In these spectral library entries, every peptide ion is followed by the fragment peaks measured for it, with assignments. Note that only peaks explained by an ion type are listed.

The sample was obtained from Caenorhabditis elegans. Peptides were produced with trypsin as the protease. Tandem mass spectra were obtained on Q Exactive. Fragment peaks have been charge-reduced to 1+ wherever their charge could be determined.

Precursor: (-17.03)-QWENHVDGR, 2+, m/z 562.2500
    158.093/1760 = y1-NH3
    159.091/1261 = imm. W
    175.119/6257 = y1
    232.140/9999 = y2
    270.125/1940 = a2
    292.152/2829 = y5++
    298.119/2065 = b2
    347.167/4512 = y3
    349.174/1404 = y6++
    404.692/566 = y7-H2O++
    405.183/309 = y7-NH3++
    413.691/437 = y7++
    446.233/2739 = y4
    583.295/2409 = y5
    650.272/290 = a5
    678.270/1386 = b5
    697.340/1465 = y6
    875.340/661 = b7-NH3
    892.366/1629 = b7
Posterior probability: 99%